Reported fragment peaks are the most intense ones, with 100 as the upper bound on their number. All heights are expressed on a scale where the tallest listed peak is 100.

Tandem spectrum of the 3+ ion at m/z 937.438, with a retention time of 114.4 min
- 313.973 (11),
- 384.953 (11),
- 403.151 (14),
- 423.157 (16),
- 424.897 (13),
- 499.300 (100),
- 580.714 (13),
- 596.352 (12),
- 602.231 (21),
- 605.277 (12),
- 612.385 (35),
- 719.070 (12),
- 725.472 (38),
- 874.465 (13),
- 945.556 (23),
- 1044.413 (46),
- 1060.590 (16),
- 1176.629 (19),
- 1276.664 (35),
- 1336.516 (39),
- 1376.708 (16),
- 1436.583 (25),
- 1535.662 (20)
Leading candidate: HWDYPSEEYEVVTDDGYILPINR
Chance of being right: 90%
Modified residues: none
Theoretical neutral mass: 2809.2871 Da
Explained intensity: 63%
Bonds covered: 9 of 22
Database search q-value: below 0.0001
Neutral mass: 2809.292 Da
Residues whose order the peaks leave open: H1-Y4, P5-E8, Y9-E10, T13-D14, G16-Y17, P20-R23
Peak labels:
499.300 y4
602.231 b4
612.385 y5
725.472 y6
945.556 y8
1044.413 b8
1060.590 y9
1276.664 y11
1336.516 b10

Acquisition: Taxon: Mus musculus. Protease used: trypsin. Fragment spectra were generated by HCD and measured on Orbitrap Exploris 480.